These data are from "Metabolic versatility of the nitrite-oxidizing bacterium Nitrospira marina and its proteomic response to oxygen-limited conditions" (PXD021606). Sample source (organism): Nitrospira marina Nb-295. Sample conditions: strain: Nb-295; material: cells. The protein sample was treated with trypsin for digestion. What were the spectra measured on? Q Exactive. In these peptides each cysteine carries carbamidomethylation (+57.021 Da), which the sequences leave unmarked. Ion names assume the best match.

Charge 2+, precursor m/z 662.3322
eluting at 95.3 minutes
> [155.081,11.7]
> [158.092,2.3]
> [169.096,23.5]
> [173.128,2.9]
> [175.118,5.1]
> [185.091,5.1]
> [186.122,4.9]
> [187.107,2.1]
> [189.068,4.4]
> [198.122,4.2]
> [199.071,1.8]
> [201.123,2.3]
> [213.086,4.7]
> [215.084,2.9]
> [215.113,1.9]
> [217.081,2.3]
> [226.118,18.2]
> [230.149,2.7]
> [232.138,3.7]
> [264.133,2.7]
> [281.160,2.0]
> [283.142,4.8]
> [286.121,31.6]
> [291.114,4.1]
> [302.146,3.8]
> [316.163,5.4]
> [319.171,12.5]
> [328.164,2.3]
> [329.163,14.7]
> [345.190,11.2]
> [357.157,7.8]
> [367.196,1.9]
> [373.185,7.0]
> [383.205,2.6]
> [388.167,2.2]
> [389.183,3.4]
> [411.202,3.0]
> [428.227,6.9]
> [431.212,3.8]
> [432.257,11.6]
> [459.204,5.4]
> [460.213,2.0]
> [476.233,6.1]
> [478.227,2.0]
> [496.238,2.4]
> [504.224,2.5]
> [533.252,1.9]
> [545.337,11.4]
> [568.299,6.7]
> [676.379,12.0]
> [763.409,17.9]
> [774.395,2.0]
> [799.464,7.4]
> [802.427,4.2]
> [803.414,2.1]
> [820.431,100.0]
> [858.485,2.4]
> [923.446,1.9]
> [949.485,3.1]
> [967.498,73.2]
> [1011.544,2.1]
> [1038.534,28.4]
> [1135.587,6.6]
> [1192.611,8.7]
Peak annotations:
155.081 → int. GP
158.092 → y1-NH3
169.096 → int. PA
173.128 → int. LS-CO
175.118 → y1
189.068 → b2
201.123 → int. LS
215.113 → y2-NH3
226.118 → int. GPA
232.138 → y2
286.121 → b3
302.146 → y3-NH3
316.163 → int. PAF
319.171 → y3
329.163 → a4
357.157 → b4
373.185 → int. GPAF
389.183 → int. GSML
432.257 → y4
476.233 → a5
504.224 → b5
545.337 → y5
568.299 → y11(2+)
676.379 → y6
763.409 → y7
802.427 → y8-H2O
820.431 → y8
949.485 → y9-H2O
967.498 → y9
1038.534 → y10
1135.587 → y11
1192.611 → y12
Leading candidate: MGPAFGSMLLSGR, 99%
Modifications: none | Monoisotopic mass: 1322.6475 Da | Cleavages seen: 12 of 12 | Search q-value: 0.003 | Precursor neutral mass: 1322.650 Da